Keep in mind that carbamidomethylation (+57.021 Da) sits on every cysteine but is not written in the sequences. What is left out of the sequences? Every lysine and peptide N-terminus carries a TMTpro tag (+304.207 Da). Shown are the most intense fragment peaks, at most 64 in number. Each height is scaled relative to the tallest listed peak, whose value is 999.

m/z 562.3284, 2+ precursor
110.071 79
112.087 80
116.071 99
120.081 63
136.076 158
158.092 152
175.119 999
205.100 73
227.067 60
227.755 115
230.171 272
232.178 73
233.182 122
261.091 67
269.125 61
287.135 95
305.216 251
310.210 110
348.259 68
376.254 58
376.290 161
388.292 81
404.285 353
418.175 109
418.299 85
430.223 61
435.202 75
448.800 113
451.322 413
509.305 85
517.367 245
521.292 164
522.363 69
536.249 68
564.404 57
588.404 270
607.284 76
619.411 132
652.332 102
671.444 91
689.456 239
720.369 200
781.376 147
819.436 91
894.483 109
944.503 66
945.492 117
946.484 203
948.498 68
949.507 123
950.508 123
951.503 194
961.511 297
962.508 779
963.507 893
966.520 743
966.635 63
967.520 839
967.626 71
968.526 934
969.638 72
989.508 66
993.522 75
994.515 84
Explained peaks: y1 +R (175.119) | y3 +ME (435.202) | y4 +T (536.249) | y5 +A (607.284) | y6 +L (720.369) | b1 +V (404.285) | b2 +L (517.367) | b3 +A (588.404) | b4 +T (689.456) | y1-NH3 (158.092) | y2-NH3 (287.135) | y3-NH3 (418.175) | b4-H2O (671.444) | a1 (376.290) | immonium R-NH3 (112.087) | intact tag (305.216)
Peptide candidates: {"VLATMER": "99%"}
Chemical formula: C42[13C]7H87N11[15N]2O14S
Cleavages seen: 5 of 6
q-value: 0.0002
Protein: Alpha-catulin (CTNNAL1, Q9UBT7)
Location: 174-180
Protein's organism: Homo sapiens

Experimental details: Sampled organism(s): Homo sapiens. Proteolysis was carried out with trypsin. Precursor fragmentation: HCD.